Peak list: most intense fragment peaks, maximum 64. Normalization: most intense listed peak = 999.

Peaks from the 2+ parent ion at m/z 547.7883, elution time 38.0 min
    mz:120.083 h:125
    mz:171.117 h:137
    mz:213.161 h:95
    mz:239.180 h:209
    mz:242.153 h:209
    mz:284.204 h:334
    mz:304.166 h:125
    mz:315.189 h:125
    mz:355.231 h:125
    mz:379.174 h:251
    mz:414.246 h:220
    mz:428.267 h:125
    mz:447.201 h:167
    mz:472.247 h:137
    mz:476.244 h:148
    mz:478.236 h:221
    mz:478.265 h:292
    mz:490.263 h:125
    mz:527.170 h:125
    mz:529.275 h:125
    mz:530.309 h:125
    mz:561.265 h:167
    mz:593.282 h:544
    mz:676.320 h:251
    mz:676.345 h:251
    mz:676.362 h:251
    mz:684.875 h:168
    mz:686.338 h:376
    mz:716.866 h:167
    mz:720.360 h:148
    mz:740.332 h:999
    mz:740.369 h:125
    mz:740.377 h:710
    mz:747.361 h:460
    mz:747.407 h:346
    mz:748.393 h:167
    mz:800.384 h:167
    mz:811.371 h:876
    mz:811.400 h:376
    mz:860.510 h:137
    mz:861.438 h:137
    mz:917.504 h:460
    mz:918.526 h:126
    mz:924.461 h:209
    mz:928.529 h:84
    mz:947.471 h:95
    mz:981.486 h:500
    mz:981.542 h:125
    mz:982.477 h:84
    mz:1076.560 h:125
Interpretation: IGLAFDVM[Oxidation]GR
Assignment confidence: likely, 75%
Could also be: IGIAFDVM[Oxidation]GR, unlikely, 25%
Marked peaks (best match): 120.08 Imm-F | 171.12 b2 | 242.15 int GLA | 284.20 b3 | 355.23 b4 | 379.17 y3 | 414.25 y4-CH4SO | 478.24 y4 | 529.28 y5-CH4SO | 593.28 y5 | 676.35 y6-CH4SO | 740.33 y6 | 811.37 y7 | 924.46 y8 | 981.49 y9 | 982.48 y9 M+1

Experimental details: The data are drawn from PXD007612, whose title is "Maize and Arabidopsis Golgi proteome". The study covers Arabidopsis thaliana and Zea mays. Proteins were digested with trypsin. MS used: TripleTOF 5600.